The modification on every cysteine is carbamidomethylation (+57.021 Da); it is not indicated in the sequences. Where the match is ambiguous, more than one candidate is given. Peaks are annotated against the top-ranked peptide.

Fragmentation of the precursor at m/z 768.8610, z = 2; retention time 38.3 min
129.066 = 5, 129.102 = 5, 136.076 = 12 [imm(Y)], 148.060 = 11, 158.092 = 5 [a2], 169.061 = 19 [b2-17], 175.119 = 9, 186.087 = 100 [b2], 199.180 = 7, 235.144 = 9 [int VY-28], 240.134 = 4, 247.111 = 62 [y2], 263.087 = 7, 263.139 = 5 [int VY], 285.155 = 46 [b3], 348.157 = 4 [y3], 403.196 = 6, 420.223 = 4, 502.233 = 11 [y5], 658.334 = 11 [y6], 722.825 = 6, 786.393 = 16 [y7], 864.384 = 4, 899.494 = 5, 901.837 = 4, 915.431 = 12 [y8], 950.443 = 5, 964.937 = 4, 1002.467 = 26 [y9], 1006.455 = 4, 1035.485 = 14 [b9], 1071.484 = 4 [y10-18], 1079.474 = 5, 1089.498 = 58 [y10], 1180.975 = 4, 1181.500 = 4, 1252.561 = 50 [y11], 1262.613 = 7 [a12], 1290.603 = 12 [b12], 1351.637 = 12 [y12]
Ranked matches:
1) GQVYSSEQRPGTPM	99%
PTMs: none; Formula: C64H101N19O23S; Monoisotopic mass: 1535.7038 Da; Intensity explained: 83%; Cleavages seen: 10 of 13; Protein match: Elongation factor 2 (A0A0F7SHF5); Precursor neutral mass: 1535.707 Da; Peptide ends: one end was not made by the enzyme

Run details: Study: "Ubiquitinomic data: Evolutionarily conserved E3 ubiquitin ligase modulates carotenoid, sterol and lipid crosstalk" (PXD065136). The sample analysed here came from Phaffia rhodozyma. Sample conditions: strain: CBS 6938; material: cells; time: 12 h culture; extract: K-ε-GG ubiquitin remnant peptide enrichment. Digestion: trypsin. Mass spectrometer: Q Exactive HF-X. Fragmentation method: HCD.